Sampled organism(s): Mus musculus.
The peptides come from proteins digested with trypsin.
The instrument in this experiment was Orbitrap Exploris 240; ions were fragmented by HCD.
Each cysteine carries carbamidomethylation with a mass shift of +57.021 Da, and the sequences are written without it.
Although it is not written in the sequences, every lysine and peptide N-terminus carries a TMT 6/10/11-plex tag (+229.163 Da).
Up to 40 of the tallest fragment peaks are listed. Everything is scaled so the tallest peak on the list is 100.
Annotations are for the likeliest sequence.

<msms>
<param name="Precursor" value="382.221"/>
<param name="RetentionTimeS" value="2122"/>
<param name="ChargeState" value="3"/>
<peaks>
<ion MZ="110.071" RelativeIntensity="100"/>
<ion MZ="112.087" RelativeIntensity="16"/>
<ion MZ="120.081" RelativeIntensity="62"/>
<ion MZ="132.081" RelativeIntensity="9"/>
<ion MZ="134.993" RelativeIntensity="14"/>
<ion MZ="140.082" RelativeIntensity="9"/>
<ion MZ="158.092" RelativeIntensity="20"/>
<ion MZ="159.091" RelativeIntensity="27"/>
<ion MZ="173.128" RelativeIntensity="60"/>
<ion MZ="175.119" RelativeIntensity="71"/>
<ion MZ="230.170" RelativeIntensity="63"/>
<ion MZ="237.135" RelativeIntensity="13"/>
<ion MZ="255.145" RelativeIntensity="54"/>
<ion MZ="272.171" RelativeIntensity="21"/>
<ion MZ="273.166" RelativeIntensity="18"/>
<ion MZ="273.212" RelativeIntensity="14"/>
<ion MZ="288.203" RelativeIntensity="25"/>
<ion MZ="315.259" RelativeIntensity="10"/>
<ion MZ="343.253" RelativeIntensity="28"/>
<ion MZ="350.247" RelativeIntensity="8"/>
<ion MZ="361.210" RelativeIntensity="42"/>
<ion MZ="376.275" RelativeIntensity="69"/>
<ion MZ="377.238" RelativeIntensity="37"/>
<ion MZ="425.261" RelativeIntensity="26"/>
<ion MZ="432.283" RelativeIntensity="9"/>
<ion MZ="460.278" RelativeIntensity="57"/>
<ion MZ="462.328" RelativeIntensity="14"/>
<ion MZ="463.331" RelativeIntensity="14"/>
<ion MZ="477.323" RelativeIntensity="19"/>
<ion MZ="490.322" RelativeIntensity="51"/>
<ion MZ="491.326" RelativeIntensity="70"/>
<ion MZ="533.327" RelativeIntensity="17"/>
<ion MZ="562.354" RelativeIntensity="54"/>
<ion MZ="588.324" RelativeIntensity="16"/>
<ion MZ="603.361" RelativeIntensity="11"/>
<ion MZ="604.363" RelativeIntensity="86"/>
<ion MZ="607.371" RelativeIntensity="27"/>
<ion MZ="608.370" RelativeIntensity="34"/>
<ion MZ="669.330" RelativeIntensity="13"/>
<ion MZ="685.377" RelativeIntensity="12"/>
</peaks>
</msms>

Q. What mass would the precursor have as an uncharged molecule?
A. In daltons, 1143.641, from (m/z − 1.00728) × 3.

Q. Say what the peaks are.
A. 175.119 = y(1) +R | 288.203 = y(2) +I | 425.261 = y(3) +H | 588.324 = y(4) +Y | 685.377 = y(5) +P | 361.210 = b(1) +M | 460.278 = b(2) +V | 158.092 = y(1)-NH3 | 432.283 = a(2) | 110.071 = imm. H | 112.087 = imm. R-NH3 | 230.170 = intact tag

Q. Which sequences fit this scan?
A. MVPYHIR
Estimated confidence: near certain, 99%

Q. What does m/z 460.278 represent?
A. m/z 460.278 is b(2): the first 2 residues (MV), charge 1+.

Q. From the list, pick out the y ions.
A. y1, y2, y3, y4 and y5.